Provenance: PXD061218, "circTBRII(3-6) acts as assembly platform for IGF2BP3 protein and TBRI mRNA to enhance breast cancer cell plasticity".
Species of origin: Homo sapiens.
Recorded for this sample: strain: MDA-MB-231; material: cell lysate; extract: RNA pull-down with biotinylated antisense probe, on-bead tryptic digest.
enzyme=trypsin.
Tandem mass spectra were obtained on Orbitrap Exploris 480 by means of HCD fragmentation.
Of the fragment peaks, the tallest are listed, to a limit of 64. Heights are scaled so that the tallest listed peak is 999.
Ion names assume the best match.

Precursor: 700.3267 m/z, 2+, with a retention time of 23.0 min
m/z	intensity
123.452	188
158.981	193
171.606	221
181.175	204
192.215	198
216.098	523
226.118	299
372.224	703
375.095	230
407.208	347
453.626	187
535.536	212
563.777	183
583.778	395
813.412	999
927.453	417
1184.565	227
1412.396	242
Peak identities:
mz,ion
216.098,b2
226.118,int. QP
372.224,y3
407.208,y7^2+
583.778,y10-18^2+
813.412,y7
927.453,y8
1184.565,y10
Assignment: SQQENPESQPQK (probable, 90%)
Modified residues: none
Chemical formula: C56H90N18O24
Theoretical neutral mass: 1398.6375 Da
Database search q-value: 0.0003
Protein: ATP-dependent DNA helicase Q5 (RECQL5, O94762)
Residues: 858-869
Observed mass: 1398.639 Da
Order not shown by the fragments: S1-Q2, Q3-E4, P6-Q9, P10-K12